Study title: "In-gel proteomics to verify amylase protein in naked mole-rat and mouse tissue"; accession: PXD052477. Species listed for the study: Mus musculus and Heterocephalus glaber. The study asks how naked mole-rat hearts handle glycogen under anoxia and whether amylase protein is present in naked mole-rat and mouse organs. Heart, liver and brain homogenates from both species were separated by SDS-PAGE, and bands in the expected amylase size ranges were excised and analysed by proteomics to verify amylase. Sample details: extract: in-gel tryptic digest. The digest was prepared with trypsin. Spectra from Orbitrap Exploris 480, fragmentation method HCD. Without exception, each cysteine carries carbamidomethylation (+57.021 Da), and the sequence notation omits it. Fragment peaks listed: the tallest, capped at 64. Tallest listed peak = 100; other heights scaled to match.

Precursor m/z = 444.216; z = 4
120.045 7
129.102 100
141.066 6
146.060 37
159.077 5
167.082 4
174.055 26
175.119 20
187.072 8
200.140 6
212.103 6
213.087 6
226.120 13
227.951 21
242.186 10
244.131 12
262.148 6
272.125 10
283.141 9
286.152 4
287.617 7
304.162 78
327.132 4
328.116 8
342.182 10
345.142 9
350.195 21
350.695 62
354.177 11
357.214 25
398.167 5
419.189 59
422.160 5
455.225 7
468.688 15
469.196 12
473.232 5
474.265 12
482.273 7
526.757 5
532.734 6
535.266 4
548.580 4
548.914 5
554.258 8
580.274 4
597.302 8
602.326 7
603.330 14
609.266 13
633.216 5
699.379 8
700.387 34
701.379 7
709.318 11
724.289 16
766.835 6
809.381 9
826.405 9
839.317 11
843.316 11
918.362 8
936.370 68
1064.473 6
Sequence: IKDPNAAKPDDW[Trp->Kynurenin]DER (0.90)
Mods: oxidation to kynurenine on W12
Chemical formula: C75H116N22O28
Intensity explained: 44%
Observed mass: 1772.835 Da
Peak assignments:
175.119	y(1)
242.186	b(2)
283.141	internal PNA
286.152	y(2)-H2O
304.162	y(2)
327.132	internal DPN
328.116	internal PDD
354.177	internal PNAA
357.214	b(3)
398.167	internal DPNA
419.189	y(3)
455.225	internal KDPN
468.688	y(7)++
482.273	internal PNAAK
532.734	y(8)++
554.258	y(14)+++
609.266	y(4)
633.216	internal PDDW[Trp->Kynurenin]D
709.318	y(12)++
724.289	y(5)
766.835	y(13)++
839.317	y(6)
918.362	y(7)-H2O
936.370	y(7)
1064.473	y(8)